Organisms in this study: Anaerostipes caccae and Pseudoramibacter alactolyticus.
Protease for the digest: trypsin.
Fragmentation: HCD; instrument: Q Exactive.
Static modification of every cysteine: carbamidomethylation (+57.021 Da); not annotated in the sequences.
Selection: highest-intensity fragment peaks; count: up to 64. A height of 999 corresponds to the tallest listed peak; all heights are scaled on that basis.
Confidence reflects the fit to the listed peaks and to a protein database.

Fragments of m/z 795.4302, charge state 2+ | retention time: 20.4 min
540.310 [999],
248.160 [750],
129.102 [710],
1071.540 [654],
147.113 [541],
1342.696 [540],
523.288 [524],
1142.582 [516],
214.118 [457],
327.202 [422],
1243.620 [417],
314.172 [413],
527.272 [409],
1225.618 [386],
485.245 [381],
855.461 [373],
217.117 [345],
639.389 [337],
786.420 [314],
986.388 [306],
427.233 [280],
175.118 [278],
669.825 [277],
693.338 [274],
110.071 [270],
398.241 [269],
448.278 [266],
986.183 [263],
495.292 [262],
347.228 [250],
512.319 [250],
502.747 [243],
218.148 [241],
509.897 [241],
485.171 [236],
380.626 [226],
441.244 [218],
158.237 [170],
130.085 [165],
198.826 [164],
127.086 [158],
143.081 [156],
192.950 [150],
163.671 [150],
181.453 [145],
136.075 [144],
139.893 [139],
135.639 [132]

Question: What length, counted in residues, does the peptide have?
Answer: Peptide length = 15 residues.

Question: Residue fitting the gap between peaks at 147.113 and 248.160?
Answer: The difference is 101.047, which corresponds to threonine (T), residue mass 101.048.

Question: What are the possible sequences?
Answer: NRVDTLGVSEATVTK
Estimated probability: 0.99

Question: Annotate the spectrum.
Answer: {"248.160": "y2+", "129.102": "y1-H2O+", "1071.540": "b10+", "147.113": "y1+", "1342.696": "b13+", "1142.582": "b11+", "1243.620": "b12+", "527.272": "b10-H2O++", "1225.618": "b12-H2O+", "485.245": "b4+", "855.461": "b8+", "786.420": "precursor-H2O++", "448.278": "y4+", "347.228": "y3+", "130.085": "y1-NH3+"}

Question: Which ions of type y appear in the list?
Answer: y1, y2, y3 and y4.